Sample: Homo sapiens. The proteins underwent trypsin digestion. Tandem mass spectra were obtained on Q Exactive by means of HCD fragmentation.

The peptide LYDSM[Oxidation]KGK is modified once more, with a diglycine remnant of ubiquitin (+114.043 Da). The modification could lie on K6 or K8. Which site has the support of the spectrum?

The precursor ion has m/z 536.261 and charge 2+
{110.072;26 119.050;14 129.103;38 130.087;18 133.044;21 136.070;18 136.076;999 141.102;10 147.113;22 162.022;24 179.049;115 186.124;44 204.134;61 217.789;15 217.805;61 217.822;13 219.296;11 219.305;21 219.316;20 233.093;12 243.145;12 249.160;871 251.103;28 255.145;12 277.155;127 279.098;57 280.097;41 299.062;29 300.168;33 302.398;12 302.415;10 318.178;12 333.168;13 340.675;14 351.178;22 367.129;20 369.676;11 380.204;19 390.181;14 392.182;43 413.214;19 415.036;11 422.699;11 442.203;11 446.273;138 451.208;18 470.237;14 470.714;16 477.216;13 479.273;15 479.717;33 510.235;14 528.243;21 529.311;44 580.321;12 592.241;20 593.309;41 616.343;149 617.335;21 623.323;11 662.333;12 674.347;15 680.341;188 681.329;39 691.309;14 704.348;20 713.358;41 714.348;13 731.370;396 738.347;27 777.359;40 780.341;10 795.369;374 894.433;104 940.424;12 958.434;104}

LYDSM[Oxidation]K[GG]GK, with K6 as the site. y1 at 147.113 and y2 at 204.134 will fit K6 but will not fit K8.

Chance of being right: 0.99
Marked peaks: 129.103 (y1-H2O); 130.087 (y1-NH3); 136.076 (imm. Y); 147.113 (y1); 186.124 (y2-H2O); 204.134 (y2); 249.160 (a2); 251.103 (int YD-CO); 277.155 (b2); 279.098 (int YD); 300.168 (int K[GG]G); 340.675 (y5++); 390.181 (int M[Oxidation]K[GG]); 392.182 (b3); 446.273 (y3); 470.714 (y7-H2O++); 477.216 (int SM[Oxidation]K[GG]); 479.717 (y7++); 529.311 (y4-CH4SO); 592.241 (int DSM[Oxidation]K[GG]); 593.309 (y4); 616.343 (y5-CH4SO); 662.333 (y5-H2O); 680.341 (y5); 731.370 (y6-CH4SO); 777.359 (y6-H2O); 795.369 (y6); 894.433 (y7-CH4SO); 940.424 (y7-H2O); 958.434 (y7)